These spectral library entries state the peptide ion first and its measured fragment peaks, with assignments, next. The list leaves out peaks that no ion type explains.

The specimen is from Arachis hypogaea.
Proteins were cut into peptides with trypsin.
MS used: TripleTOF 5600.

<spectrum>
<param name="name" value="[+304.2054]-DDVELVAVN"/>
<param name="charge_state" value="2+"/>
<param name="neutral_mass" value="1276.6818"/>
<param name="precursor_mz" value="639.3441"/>
<mz_values>133.061 232.129 420.237 535.257 634.341 735.384 763.373 858.451 876.458 975.538 1046.588</mz_values>
<intensity_values>16 11 8 23 12 5 100 5 8 11 18</intensity_values>
<assignment>"y1" "y2" "b1" "b2" "b3" "a4" "b4" "y8" "b5" "b6" "b7"</assignment>
</spectrum>
Reliability: confident, 99%

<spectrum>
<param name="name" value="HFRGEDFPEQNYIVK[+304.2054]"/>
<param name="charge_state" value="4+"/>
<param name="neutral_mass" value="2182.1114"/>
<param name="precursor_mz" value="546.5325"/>
<mz_values>101.071 110.071 136.074 285.134 451.315 493.732 550.384 670.777 679.301 742.330 861.393 871.389 889.390 1115.489 1243.539 1520.653</mz_values>
<intensity_values>6 29 100 6 43 7 75 6 16 79 11 12 87 29 26 10</intensity_values>
<assignment>"immonium Q" "immonium H" "immonium Y" "b2" "y1" "b8^2+" "y2" "b11-NH3^2+" "b11^2+" "b6" "a7" "b7-H2O" "b7" "b9" "b10" "b12"</assignment>
</spectrum>
Reliability: confident, 99%

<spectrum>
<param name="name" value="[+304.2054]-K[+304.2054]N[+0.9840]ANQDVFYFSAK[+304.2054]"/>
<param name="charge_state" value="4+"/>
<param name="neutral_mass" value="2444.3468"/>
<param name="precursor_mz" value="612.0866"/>
<mz_values>136.075 305.200 305.213 451.309 462.294 609.392 690.377 756.464 763.925 852.527 1280.688</mz_values>
<intensity_values>45 14 26 100 10 14 12 17 13 12 51</intensity_values>
<assignment>"immonium Y" "y3^2+" "cleaved tag" "y1" "b3^2+" "y3" "b7^2+" "y4" "b8^2+" "b2" "b6"</assignment>
</spectrum>
Reliability: fairly confident, 90%

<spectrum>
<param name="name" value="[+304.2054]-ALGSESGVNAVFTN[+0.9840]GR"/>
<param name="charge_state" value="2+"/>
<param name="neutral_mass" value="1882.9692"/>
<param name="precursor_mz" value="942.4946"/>
<mz_values>232.139 347.172 348.249 376.244 448.210 489.343 546.359 595.291 676.344 762.419 765.389 879.426 933.495 1005.576 1035.527 1122.571 1190.637 1251.609 1338.648 1395.660</mz_values>
<intensity_values>100 11 15 59 17 22 13 13 11 19 21 17 20 16 13 19 20 11 31 43</intensity_values>
<assignment>"y2" "y3" "a1" "b1" "y4" "b2" "b3" "y5" "y6-H2O" "b5" "y7" "y8" "precursor-H2O^2+" "b8" "y10" "y11" "b10" "y12" "y13" "y14"</assignment>
</spectrum>
Reliability: confident, 99%